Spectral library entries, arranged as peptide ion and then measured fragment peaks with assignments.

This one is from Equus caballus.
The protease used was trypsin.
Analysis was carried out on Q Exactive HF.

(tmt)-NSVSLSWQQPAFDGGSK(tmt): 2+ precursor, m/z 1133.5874
1007.535	100 y8
577.350	95 y4
230.170	78 cleaved tag
617.345	48 b4
817.461	43 b6
431.245	39 b2
530.313	37 b3
730.429	32 b5
1259.658	28 b9
1131.599	27 b8
376.275	26 y1
344.213	24 b1
692.377	22 y5
502.318	17 a3
839.445	17 y6
1118.569	15 y9-NH3
520.329	13 y3
1003.542	12 b7
463.307	12 y2
702.434	12 a5
1536.764	12 y12
403.250	11 a2
985.530	11 b7-H2O
975.545	11 a7
2109.061	10
799.450	10 b6-H2O
1148.626	10
712.419	9 b5-H2O
1449.729	8 y11
910.483	8 y7
1263.652	8 y10
248.180	8
1125.089	8 precursor-NH3^2
1231.662	8 a9
176.160	7
1136.596	7
1117.586	7 y9-H2O
1689.844	7 b13
1246.628	7 y10-NH3
599.335	6 b4-H2O
1736.881	6 y14
1103.605	6 a8
512.302	6 b3-H2O
989.525	6 y8-H2O
188.159	6
316.218	5 a1
789.467	5 a6
1020.569	5
589.349	5 a4
2108.052	4
138.055	4
850.410	4
1124.591	4 precursor-H2O^2
2094.050	4
1242.637	4 b9-NH3
1021.430	4
315.145	3 int WQ
431.194	3 int PAFD
2092.045	3
957.537	3
1649.853	3 y13
159.091	3 imm(W)
559.341	3 y4-H2O
173.149	3
P(correct): 99%